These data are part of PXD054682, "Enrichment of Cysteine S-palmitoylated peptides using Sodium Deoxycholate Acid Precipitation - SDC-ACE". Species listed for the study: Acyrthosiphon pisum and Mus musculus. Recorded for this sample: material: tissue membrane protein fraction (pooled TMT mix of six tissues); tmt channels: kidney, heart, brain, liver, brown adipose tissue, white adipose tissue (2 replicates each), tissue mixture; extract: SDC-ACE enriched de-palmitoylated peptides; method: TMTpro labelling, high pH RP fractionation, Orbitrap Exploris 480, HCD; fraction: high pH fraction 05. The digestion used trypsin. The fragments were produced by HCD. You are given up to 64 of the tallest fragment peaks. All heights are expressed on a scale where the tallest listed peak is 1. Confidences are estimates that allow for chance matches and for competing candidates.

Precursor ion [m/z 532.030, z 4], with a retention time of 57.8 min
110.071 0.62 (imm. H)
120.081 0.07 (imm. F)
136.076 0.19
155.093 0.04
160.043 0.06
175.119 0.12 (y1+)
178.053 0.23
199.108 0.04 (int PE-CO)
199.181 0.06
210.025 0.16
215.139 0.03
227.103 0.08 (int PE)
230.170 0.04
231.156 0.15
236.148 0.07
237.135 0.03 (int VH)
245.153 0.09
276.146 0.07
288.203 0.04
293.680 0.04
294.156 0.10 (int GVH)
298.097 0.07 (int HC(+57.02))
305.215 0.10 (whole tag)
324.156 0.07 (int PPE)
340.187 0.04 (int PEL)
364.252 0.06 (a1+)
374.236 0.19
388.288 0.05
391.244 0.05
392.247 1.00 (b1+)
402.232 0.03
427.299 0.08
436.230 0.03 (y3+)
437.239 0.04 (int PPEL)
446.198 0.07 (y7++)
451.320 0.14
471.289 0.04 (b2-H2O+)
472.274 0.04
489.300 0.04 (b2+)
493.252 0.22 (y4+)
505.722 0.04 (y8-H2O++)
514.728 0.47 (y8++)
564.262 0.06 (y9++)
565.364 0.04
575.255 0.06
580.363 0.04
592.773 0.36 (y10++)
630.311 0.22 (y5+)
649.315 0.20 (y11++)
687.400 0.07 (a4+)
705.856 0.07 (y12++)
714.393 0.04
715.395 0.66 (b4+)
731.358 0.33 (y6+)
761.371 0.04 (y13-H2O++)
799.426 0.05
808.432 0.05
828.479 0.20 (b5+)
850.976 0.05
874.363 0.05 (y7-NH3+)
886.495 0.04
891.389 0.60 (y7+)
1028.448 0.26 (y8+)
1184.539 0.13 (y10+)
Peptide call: (+304.21)-SPPELIGVHC(+57.02)THGFNR
Certainty: high
Formula: C87[13C]7H146N26[15N]2O26S
Calculated mass: 2124.0859 Da
Backbone bonds with an ion: 13 of 15
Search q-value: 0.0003
Source protein: mRNA-capping enzyme (Rngtt, O55236)
Precursor neutral mass: 2124.091 Da